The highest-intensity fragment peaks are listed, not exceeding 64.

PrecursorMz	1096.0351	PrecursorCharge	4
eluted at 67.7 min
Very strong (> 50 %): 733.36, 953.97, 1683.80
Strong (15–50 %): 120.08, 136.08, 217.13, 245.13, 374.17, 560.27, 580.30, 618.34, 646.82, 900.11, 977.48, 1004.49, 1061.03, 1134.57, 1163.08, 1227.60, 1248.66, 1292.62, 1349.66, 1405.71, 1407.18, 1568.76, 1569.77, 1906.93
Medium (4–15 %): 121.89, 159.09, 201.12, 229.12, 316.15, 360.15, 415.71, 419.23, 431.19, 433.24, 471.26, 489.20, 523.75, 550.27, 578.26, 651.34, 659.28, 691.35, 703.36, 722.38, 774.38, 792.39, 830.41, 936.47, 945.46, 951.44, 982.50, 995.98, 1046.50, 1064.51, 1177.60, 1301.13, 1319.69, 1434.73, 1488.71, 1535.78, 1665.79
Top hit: RTNVFDPFSLDLYDPFEGFLTPSGMTNAPSKDVAAFTNAK
Chance of being right: 0.99
Other contenders: none close
Modified residues: none
Formula: C199H294N48O62S
Monoisotopic mass: 4380.1049 Da
Share of listed intensity explained: 92%
Bond coverage: 25 of 39
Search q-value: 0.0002
Protein match: (rape) hypothetical protein (DARMORV10_A06P20970.1, A0A816SWR0)
Residues: 12-51
Taxon: Brassica napus
Ions assigned: Imm-F at 120.08; Imm-Y at 136.08; y2-NH3 at 201.12; PF-CO internal at 217.13; LD internal at 229.12; PF internal at 245.13; SLD internal at 316.15; FDP internal at 360.15; PFE internal at 374.17; b7++ at 415.71; GFLT internal at 419.23; PFEG internal at 431.19; y4 at 433.24; b4 at 471.26; DPFE internal at 489.20; b9-H2O++ at 523.75; PFSLD internal at 560.27; PFEGF internal at 578.26; y5 at 580.30; b5 at 618.34; b11++ at 646.82; y6 at 651.34; PFEGFL internal at 691.35; b12++ at 703.36; y7 at 722.38; b6 at 733.36; b7 at 830.41; y26+++ at 900.11; y9 at 936.47; y19-NH3++ at 945.46; y19++ at 953.97; b8 at 977.48; y20-NH3++ at 995.98; y20++ at 1004.49; b9-H2O at 1046.50; y21++ at 1061.03; b9 at 1064.51; y22++ at 1134.57; y23++ at 1163.08; b10 at 1177.60; y24++ at 1227.60; y12 at 1248.66; b11 at 1292.62; y25++ at 1301.13; y13 at 1319.69; y26++ at 1349.66; b12 at 1405.71; y27++ at 1407.18; y28++ at 1488.71; b13 at 1568.76; b13 M+1 at 1569.77; b14-H2O at 1665.79; b14 at 1683.80; y19 at 1906.93

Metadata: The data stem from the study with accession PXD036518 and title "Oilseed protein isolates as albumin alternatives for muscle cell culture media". Sample details: organism: Brassica napus; material: rapeseed protein isolate; extract: alkaline extraction, acid precipitation, soluble at pH 7.2, ultrafiltration 3 kDa. The peptides result from digestion with trypsin. Instrument and fragmentation method: Orbitrap Exploris 480, HCD.